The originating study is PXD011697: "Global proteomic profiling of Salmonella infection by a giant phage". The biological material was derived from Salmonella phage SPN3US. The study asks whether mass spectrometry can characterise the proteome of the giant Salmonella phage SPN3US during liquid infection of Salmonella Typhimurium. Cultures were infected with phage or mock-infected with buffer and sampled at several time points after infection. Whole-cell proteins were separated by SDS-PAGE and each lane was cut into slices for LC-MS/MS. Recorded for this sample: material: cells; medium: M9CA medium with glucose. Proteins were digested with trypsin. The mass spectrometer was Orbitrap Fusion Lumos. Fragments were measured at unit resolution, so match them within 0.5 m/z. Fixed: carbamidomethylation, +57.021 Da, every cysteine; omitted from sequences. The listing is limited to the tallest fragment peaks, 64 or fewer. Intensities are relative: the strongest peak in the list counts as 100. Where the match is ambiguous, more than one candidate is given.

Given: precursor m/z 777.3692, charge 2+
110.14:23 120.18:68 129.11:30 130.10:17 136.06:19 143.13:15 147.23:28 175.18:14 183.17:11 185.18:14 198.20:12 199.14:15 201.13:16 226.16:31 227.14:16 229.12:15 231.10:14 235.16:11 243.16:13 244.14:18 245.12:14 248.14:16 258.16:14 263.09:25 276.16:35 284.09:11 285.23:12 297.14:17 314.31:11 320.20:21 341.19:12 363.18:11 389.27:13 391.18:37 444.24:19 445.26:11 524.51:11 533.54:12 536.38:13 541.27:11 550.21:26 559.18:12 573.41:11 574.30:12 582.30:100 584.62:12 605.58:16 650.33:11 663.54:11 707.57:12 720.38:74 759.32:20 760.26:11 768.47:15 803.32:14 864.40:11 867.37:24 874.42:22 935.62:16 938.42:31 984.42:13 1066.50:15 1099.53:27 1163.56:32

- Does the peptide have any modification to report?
  Yes. Present: oxidation on M8.

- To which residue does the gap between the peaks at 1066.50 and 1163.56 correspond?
  The gap is 97.06, which matches proline (P), residue mass 97.05.

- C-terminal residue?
  Lysine, written K.

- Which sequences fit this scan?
  AGFDPQAM(ox)PSFLEK (secure, 99%)

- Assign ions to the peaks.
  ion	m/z
immonium F	120.18
b2	129.11
y1	147.23
a3	248.14
b3-H2O or y2-H2O	258.16
y2 or b3	276.16
a4	363.18
y3	389.27
b4	391.18
y4	536.38
y10^2+	582.30
y6	720.38
precursor-H2O^2+	768.47
y7	867.37
y8	938.42
y9	1066.50
y10	1163.56

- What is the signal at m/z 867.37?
  At m/z 867.37 the ion is y7, which denotes the last 7 residues (MPSFLEK), charge 1+.

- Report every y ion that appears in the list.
  y1, y3, y4, y6, y7, y8, y9 and y10.

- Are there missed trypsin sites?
  None.